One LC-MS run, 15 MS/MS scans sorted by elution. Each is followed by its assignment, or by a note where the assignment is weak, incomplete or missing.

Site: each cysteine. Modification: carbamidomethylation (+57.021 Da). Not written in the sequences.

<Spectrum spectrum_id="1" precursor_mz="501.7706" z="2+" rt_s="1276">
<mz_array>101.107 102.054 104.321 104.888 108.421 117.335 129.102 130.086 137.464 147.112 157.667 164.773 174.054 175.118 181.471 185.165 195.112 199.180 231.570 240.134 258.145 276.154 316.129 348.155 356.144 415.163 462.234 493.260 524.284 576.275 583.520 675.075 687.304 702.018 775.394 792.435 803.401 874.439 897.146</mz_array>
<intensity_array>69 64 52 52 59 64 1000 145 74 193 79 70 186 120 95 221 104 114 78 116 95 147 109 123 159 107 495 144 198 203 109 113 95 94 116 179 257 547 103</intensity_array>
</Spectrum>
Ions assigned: 147.112: y1, 462.234: y3, 576.275: y4, 803.401: y6, 874.439: y7, 129.102: y1-H2O, 130.086: y1-NH3, 348.155: y2-NH3, 687.304: y5-NH3, 524.284: b5-NH3, 101.107: a1, 493.260: precursor-NH3++
Putative IDs:
  KAVQNPW(diox)K (90%)
Mass error: -2.8 ppm; Explained intensity: 55%; Observed mass: 1001.527 Da

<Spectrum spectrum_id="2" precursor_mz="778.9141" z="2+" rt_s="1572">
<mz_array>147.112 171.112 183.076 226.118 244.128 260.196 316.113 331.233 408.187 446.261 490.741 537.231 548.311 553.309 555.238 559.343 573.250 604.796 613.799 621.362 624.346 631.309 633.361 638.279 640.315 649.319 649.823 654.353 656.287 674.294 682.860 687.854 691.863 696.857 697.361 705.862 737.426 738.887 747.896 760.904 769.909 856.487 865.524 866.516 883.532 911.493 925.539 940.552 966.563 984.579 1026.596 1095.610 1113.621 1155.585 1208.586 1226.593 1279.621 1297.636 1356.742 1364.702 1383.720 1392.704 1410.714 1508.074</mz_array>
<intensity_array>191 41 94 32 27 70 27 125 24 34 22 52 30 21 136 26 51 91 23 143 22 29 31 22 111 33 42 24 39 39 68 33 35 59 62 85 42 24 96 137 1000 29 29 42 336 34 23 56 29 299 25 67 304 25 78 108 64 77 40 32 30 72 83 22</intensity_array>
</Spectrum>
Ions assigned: 147.112: y1, 260.196: y2, 331.233: y3, 446.261: y4, 559.343: y5, 883.532: y8, 984.579: y9, 1113.621: y10, 621.362: y11++, 1356.742: y12, 316.113: b3, 573.250: b5, 674.294: b6, 1226.593: b11, 613.799: b11++, 1297.636: b12, 649.319: b12++, 1410.714: b13, 705.862: b13++, 865.524: y8-H2O, 966.563: y9-H2O, 1095.610: y10-H2O, 548.311: y10-H2O++, 183.076: b2-H2O, 555.238: b5-H2O, 656.287: b6-H2O, 490.741: b9-H2O++, 1208.586: b11-H2O, 604.796: b11-H2O++, 1279.621: b12-H2O, 640.315: b12-H2O++, 1392.704: b13-H2O, 696.857: b13-H2O++, 769.909: precursor-H2O++, 244.128: int(DK), 553.309: int(PARLD), 624.346: int(PARLDA), 649.823: b12++ isotope, 697.361: b13-H2O++ isotope
Putative IDs:
  (ac)-TGDKETPARLDAIK (90%)
Mass error: -4.5 ppm; Explained intensity: 81%; Observed mass: 1555.814 Da

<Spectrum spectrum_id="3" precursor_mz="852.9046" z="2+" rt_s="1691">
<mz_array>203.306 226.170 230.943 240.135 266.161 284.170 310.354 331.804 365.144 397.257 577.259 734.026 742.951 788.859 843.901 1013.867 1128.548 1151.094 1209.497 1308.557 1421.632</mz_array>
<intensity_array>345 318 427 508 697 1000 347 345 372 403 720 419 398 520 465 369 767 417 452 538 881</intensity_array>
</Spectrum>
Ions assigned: 284.170: y2, 397.257: y3, 1128.548: y10, 788.859: y14++, 577.259: b5, 1209.497: b11, 1308.557: b12, 1421.632: b13, 266.161: y2-H2O, 240.135: b2-H2O, 843.901: precursor-H2O++
Putative IDs:
  KEGFN(deam)SEEASEVIHK (90%)
Mass error: -3.3 ppm; Explained intensity: 65%; Observed mass: 1703.795 Da

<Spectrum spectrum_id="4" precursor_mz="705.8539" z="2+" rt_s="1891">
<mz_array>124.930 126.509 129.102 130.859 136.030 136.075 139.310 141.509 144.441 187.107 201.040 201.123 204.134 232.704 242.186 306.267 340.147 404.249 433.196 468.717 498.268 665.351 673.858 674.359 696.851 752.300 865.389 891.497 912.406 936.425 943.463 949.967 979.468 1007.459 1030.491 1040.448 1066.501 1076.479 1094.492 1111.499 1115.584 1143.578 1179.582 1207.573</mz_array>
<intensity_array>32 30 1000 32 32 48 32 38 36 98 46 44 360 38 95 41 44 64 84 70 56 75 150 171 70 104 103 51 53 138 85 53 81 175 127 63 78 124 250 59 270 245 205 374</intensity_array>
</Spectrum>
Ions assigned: 204.134: y2, 404.249: y4, 752.300: b5, 865.389: b6, 433.196: b6++, 936.425: b7, 468.717: b7++, 1007.459: b8, 1094.492: b9, 1207.573: b10, 187.107: y2-NH3, 943.463: b8-CH4SO, 1030.491: b9-CH4SO, 1076.479: b9-H2O, 1143.578: b10-CH4SO, 979.468: a8, 1066.501: a9, 1179.582: a10, 673.858: precursor-CH4SO++, 696.851: precursor-H2O++, 136.075: immonium Y, 674.359: precursor-CH4SO++ isotope
Putative IDs:
  (ac)-M(ox)NREYLAASLKG (60%)
Observed mass: 1409.693 Da

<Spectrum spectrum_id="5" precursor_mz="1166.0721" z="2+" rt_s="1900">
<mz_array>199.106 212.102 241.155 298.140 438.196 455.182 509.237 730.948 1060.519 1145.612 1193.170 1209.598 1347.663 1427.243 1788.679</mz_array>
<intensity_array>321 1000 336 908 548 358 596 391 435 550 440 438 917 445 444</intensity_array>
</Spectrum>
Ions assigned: 1145.612: y10, 1347.663: y12, 1060.519: y19++, 212.102: b2, 438.196: b4, 509.237: b5, 298.140: int(PEA)
Putative IDs:
  (+26)-ANPEAAQYISDKEKDAELNAK (40%)
Observed mass: 2330.130 Da

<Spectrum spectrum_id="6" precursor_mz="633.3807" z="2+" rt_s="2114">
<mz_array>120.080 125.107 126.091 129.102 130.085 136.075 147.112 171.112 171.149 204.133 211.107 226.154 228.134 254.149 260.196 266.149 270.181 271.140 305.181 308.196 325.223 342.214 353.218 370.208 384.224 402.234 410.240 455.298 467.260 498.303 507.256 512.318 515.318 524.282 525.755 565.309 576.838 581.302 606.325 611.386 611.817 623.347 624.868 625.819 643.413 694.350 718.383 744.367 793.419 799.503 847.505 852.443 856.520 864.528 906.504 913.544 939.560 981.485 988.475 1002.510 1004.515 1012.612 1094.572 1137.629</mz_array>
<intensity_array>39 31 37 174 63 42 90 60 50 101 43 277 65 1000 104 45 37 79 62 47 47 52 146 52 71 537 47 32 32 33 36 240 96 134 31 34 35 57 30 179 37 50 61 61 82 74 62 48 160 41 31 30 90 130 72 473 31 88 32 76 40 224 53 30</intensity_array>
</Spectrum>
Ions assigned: 147.112: y1, 204.133: y2, 305.181: y3, 402.234: y4, 515.318: y5, 643.413: y6, 799.503: y8, 856.520: y9, 913.544: y10, 1012.612: y11, 254.149: b2, 353.218: b3, 410.240: b4, 467.260: b5, 524.282: b6, 623.347: b7, 864.528: b9, 129.102: y1-H2O, 130.085: y1-NH3, 384.224: y4-H2O, 507.256: b6-NH3, 606.325: b7-NH3, 847.505: b9-NH3, 226.154: a2, 325.223: a3, 624.868: precursor-NH3++, 271.140: int(NVG), 342.214: int(GGVK)
Putative IDs:
  (+26)-LNVGGGVKIPTGK (85%)
Mass error: -2.7 ppm; Explained intensity: 66%; Observed mass: 1264.747 Da

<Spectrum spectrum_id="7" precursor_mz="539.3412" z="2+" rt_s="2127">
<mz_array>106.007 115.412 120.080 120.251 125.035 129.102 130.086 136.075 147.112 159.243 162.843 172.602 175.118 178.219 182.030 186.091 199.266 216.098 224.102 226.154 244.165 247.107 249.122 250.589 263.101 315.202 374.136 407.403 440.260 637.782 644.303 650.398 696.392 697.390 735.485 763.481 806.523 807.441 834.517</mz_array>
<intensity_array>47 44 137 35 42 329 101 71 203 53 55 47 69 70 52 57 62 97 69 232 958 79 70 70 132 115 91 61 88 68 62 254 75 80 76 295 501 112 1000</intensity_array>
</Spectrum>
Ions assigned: 147.112: y1, 244.165: y2, 315.202: y3, 440.260: b3, 650.398: b5, 763.481: b6, 834.517: b7, 129.102: y1-H2O, 130.086: y1-NH3, 226.154: y2-H2O, 735.485: a6, 806.523: a7
Putative IDs:
  (ac)-RQLPLLAPK (70%)
Observed mass: 1076.668 Da

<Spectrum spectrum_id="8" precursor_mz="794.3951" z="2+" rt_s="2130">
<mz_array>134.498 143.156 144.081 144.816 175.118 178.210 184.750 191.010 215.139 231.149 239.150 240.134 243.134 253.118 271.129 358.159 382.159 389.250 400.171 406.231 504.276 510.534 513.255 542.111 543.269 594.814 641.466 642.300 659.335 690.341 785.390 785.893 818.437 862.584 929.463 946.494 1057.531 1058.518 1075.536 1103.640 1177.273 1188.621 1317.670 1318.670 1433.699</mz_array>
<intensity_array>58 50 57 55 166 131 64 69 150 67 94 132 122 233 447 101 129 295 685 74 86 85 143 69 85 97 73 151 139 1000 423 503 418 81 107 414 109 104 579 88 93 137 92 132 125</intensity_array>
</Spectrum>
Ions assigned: 175.118: y1, 389.250: y3, 504.276: y4, 690.341: y6, 818.437: y7, 946.494: y8, 1075.536: y9, 1188.621: y10, 594.814: y10++, 1317.670: y11, 659.335: y11++, 271.129: b2, 400.171: b3, 513.255: b4, 642.300: b5, 929.463: y8-NH3, 1057.531: y9-H2O, 1058.518: y9-NH3, 253.118: b2-H2O, 382.159: b3-H2O, 243.134: a2, 785.390: precursor-H2O++, 215.139: int(IT), 358.159: int(DEL), 785.893: precursor-H2O++ isotope, 1318.670: y11 isotope
Putative IDs:
  (ac)-IDELEQKGEDITR (85%)
Mass error: -2.0 ppm; Explained intensity: 82%; Observed mass: 1586.776 Da

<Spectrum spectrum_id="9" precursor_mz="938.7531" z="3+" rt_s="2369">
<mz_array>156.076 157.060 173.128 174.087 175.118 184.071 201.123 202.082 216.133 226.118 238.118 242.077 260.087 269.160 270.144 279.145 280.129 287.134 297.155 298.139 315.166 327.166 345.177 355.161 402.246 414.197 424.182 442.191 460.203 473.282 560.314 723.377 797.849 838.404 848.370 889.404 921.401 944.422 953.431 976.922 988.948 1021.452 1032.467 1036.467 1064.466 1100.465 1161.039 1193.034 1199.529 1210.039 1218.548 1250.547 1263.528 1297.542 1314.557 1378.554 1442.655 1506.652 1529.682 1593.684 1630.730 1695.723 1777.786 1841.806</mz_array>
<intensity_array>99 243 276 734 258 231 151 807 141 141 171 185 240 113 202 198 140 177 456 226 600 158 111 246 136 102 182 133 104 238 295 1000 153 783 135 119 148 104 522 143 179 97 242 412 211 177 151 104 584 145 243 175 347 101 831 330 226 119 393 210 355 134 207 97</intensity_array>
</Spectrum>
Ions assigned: 175.118: y1, 402.246: y3, 473.282: y4, 560.314: y5, 723.377: y6, 838.404: y7, 953.431: y8, 1100.465: y9, 1263.528: y10, 1378.554: y11, 1506.652: y12, 1593.684: y13, 1841.806: y15, 921.401: y15++, 1064.466: y18++, 1193.034: y21++, 1250.547: y22++, 202.082: b2, 315.166: b3, 1036.467: y9-CH4SO, 1199.529: y10-CH4SO, 1314.557: y11-CH4SO, 1442.655: y12-CH4SO, 1529.682: y13-CH4SO, 1630.730: y14-CH4SO, 889.404: y15-CH4SO++, 976.922: y16-NH3++, 1032.467: y18-CH4SO++, 1161.039: y21-CH4SO++, 1218.548: y22-CH4SO++, 184.071: b2-H2O, 297.155: b3-H2O, 298.139: b3-NH3, 174.087: a2, 173.128: int(SL-CO), 201.123: int(SL), 216.133: int(SK), 242.077: int(N(deam)GS-H2O), 260.087: int(N(deam)GS), 287.134: int(SAQ), 345.177: int(GSLS)
Putative IDs:
  NSLN(deam)GSLSAQFTSKDYM(ox)DDYSANLR (90%)
Mass error: -2.7 ppm; Explained intensity: 79%; Observed mass: 2813.237 Da

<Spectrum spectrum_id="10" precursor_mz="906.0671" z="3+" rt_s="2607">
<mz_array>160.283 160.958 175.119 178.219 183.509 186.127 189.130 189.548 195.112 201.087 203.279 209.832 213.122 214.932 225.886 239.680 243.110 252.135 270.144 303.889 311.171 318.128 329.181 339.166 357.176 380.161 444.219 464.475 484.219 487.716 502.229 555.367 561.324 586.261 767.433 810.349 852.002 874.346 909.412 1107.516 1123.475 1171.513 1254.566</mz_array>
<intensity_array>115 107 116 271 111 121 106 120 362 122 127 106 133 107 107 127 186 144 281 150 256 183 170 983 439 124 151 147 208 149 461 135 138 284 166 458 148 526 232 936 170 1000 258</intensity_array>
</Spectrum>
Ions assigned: 175.119: y1, 874.346: y8, 1171.513: y11, 586.261: y11++, 213.122: b2, 270.144: b3, 357.176: b4, 909.412: b8, 444.219: y4-CH4SO, 810.349: y8-CH4SO, 1107.516: y11-CH4SO, 195.112: b2-H2O, 252.135: b3-H2O, 339.166: b4-H2O, 502.229: b5-H2O, 329.181: a4, 243.110: int(NQ), 318.128: int(STE)
Putative IDs:
  (ac)-LGGSYFNQTASTEFPTVGGHDAM(ox)DR (40%)
Observed mass: 2715.179 Da

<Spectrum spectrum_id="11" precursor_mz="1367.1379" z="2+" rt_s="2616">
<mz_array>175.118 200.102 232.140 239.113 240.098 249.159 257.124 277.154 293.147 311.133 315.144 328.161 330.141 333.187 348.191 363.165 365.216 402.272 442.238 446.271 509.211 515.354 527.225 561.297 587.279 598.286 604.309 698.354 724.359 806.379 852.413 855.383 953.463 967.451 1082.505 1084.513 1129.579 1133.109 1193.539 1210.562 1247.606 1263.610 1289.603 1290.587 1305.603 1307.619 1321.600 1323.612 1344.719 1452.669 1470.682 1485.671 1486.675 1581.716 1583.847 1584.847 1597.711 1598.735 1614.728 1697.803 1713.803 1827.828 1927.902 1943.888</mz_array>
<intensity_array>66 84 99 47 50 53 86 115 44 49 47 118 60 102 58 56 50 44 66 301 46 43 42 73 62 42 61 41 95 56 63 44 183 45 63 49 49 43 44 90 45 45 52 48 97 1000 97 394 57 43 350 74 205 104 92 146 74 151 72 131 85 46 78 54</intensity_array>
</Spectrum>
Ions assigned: 175.118: y1, 232.140: y2, 333.187: y3, 446.271: y4, 561.297: y5, 724.359: y6, 852.413: y7, 953.463: y8, 1082.505: y9, 1210.562: y10, 1307.619: y11, 1470.682: y12, 1598.735: y13, 1697.803: y14, 1927.902: y16, 1193.539: y19++, 277.154: b2, 348.191: b3, 604.309: b5, 806.379: b6, 1289.603: y11-H2O, 1290.587: y11-NH3, 1452.669: y12-H2O, 1581.716: y13-NH3, 587.279: b5-NH3, 249.159: a2, 200.102: int(AQ), 257.124: int(QQ), 328.161: int(AQQ), 363.165: int(YAQ)
Putative IDs:
  LYAQQW(ox)TEVQYPQETQYDLTGR (75%)
Observed mass: 2732.261 Da

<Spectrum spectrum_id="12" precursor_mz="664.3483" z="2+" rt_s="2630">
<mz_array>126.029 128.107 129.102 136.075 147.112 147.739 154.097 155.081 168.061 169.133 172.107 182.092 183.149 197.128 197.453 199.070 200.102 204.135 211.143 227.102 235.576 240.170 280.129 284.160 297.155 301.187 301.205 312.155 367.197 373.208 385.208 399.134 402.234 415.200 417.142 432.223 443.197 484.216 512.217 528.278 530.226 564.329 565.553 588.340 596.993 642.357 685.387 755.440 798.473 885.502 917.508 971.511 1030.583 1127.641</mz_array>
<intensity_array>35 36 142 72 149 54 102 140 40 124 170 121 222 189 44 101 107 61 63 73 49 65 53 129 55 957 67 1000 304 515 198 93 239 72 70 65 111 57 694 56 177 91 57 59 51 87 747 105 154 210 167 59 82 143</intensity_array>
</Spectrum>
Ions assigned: 147.112: y1, 204.135: y2, 301.187: y3, 402.234: y4, 588.340: y6, 685.387: y7, 798.473: y8, 885.502: y9, 197.128: b2, 312.155: b3, 443.197: b4, 530.226: b5, 129.102: y1-H2O, 385.208: y4-NH3, 512.217: b5-H2O, 169.133: a2, 284.160: a3, 415.200: a4, 155.081: int(PG), 183.149: int(LP-CO), 211.143: int(LP)
Putative IDs:
  (+26)-LGDMSLPSVTPGK (90%)
Mass error: -2.5 ppm; Explained intensity: 64%; Observed mass: 1326.682 Da

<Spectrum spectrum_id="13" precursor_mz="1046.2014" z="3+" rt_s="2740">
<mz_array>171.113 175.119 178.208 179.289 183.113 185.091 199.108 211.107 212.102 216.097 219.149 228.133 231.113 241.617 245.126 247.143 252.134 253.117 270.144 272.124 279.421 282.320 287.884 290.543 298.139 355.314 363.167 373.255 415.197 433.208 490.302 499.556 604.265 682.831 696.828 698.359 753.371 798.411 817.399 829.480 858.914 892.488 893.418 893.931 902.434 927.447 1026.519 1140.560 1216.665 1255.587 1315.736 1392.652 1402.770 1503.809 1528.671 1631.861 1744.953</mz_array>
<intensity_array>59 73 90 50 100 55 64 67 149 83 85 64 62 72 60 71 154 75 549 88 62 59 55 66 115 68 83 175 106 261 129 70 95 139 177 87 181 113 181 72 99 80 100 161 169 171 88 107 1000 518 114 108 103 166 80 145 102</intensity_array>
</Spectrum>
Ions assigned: 175.119: y1, 373.255: y3, 892.488: y8, 1216.665: y11, 1315.736: y12, 1402.770: y13, 1503.809: y14, 1631.861: y15, 1744.953: y16, 798.411: b7, 927.447: b8, 1026.519: b9, 1140.560: b10, 1255.587: b11, 1392.652: b12, 696.828: b12++, 753.371: b13++, 817.399: b14++, 858.914: b15-H2O++, 902.434: b16-H2O++, 171.113: int(IG), 212.102: int(PN), 228.133: int(QV), 272.124: int(GDV)
Putative IDs:
  (ac)-ISDRGQVEVNDHLQTSVPNIYAIGDVVR (60%)
Observed mass: 3135.582 Da

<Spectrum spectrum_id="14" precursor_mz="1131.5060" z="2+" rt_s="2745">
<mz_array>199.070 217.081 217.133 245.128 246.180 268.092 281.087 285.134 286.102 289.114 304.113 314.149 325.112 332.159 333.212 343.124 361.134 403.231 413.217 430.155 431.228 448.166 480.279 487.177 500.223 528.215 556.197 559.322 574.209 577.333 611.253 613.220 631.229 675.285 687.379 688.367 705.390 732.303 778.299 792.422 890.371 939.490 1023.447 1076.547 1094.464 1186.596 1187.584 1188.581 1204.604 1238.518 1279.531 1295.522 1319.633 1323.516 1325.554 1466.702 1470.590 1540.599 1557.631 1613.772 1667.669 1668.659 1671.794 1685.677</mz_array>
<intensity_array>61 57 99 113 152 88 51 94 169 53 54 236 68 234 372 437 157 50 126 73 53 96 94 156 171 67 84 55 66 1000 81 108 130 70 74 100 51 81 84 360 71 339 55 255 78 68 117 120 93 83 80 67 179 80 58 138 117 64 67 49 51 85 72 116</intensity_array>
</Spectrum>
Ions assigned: 246.180: y2, 333.212: y3, 480.279: y4, 577.333: y5, 705.390: y6, 792.422: y7, 939.490: y8, 1076.547: y9, 1204.604: y10, 1319.633: y11, 1466.702: y12, 1613.772: y13, 217.081: b2, 304.113: b3, 361.134: b4, 448.166: b5, 1323.516: b13, 1470.590: b14, 1557.631: b15, 1685.677: b16, 559.322: y5-H2O, 687.379: y6-H2O, 688.367: y6-NH3, 1186.596: y10-H2O, 1187.584: y10-NH3, 199.070: b2-H2O, 286.102: b3-H2O, 343.124: b4-H2O, 430.155: b5-H2O, 487.177: b6-H2O, 574.209: b7-H2O, 631.229: b8-H2O, 778.299: b9-H2O, 1540.599: b15-NH3, 1667.669: b16-H2O, 1668.659: b16-NH3, 1295.522: a13, 217.133: int(PF-CO), 245.128: int(PF), 285.134: int(HF), 289.114: int(SGSG), 314.149: int(PFS-H2O), 332.159: int(PFS), 431.228: int(PFSV), 500.223: int(QHFS), 528.215: int(FDQH), 1188.581: y10-NH3 isotope
Putative IDs:
  (fo)-TSSGSGSGFFDQHFSQPFSVK (90%)
Mass error: -2.2 ppm; Explained intensity: 84%; Observed mass: 2260.997 Da

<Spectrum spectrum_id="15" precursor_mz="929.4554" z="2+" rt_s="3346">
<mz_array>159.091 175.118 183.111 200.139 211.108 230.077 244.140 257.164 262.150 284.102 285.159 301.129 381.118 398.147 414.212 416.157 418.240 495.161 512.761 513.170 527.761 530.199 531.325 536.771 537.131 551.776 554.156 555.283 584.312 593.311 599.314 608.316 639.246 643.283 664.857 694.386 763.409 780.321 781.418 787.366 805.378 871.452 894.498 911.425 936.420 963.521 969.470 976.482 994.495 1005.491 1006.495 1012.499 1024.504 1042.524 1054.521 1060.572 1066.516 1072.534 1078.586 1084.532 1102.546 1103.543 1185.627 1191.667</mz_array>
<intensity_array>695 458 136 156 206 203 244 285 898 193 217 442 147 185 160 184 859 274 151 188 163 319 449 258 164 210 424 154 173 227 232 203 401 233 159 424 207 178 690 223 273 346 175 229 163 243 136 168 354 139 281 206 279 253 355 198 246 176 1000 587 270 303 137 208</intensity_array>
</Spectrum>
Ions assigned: nothing assigned
Putative IDs: no peptide assigned
Observed mass: 1856.896 Da

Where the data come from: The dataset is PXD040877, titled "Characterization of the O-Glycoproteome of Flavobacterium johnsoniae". The origin of the sample is Flavobacterium johnsoniae UW101. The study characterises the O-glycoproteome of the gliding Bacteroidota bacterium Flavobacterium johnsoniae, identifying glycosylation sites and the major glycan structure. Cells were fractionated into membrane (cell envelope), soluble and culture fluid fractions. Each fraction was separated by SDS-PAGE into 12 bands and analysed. Proteins were subjected to digestion with trypsin. The instrument in this experiment was Orbitrap Fusion Lumos.